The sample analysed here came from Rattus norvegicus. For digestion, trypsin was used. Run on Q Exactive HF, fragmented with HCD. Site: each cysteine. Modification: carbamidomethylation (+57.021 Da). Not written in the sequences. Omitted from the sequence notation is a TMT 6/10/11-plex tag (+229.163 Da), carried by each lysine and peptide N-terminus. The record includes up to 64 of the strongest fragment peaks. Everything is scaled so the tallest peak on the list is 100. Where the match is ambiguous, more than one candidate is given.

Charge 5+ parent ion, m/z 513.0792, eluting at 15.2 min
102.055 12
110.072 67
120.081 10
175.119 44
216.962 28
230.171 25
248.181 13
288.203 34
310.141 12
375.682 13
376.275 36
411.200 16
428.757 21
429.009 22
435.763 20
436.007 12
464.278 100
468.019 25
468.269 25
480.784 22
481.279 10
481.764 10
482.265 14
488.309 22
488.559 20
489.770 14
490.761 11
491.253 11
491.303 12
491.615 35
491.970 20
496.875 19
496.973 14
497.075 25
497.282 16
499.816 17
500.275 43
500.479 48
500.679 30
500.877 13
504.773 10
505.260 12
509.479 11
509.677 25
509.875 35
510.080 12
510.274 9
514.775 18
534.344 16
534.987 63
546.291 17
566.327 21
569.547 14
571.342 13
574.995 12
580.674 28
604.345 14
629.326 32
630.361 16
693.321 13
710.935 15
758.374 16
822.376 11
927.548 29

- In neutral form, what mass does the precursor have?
  First m/z − 1.00728, then × 5: 2560.360 Da.

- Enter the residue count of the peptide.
  Number of residues: 15.

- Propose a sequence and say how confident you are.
  KSEVNDKNHEM[Oxidation]EEIR (0.99)

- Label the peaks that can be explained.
  - 102.06: immonium E
- 110.07: immonium H
- 175.12: y1+
- 230.17: whole tag
- 288.20: y2+
- 496.97: b7+++
- 509.48: precursor-H2O^5
- 509.68: precursor-NH3^5
- 509.88: precursor-NH3^5 isotope
- 510.08: precursor-NH3^5 2nd isotope
- 534.99: b8+++
- 546.29: y4+
- 566.33: b6++
- 580.67: b9+++
- 629.33: y5-CH4SO+
- 693.32: y5+
- 758.37: y6-CH4SO+
- 822.38: y6+

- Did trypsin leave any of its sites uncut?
  2 missed: after K1 and K7.

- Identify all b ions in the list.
  b6, b7, b8 and b9.

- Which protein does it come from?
  Structural maintenance of chromosomes protein 1A (Smc1a, Q9Z1M9), residues 881 to 895 (not unique: other genes encoding it, 1).